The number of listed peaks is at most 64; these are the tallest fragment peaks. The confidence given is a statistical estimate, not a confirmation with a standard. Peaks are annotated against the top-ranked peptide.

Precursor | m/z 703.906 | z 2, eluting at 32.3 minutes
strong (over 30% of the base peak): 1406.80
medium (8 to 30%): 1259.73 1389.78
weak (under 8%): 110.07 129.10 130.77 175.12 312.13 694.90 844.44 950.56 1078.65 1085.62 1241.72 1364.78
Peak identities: 312.13 b_3 +SSH, 844.44 b_7, 1085.62 b_9 +IK, 1241.72 b_10 +R, 950.56 y_7-NH3, 1078.65 y_8-NH3, 694.90 parent-H2O^2, 1406.80 parent, 110.07 imm. H
Proposed sequence: SSHKTFRIKRF (good)
Elemental formula: C64H103N21O15
Intensity explained: 76%
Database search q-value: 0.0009
Precursor neutral mass: 1405.797 Da
Order taken from the database: S1-H3, K4-R7, I8-K9

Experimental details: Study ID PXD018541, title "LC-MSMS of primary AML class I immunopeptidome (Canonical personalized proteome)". Sampled organism(s): Homo sapiens. The study sought tumor-specific antigens for an anti-leukemia vaccine by deep profiling of MHC class I-presented peptides from primary acute myeloid leukemia samples of 19 patients. Immunopeptidomes were searched against personalized canonical proteomes derived from each patient's RNA sequencing. One patient sample was expanded as a xenograft tumor in immunodeficient mice. Experimental condition: material: leukemic blasts; clinical group: acute myeloid leukemia; extract: MHC class I peptides. Digestion: none; peptides measured without protease treatment. Which instrument? Q Exactive HF.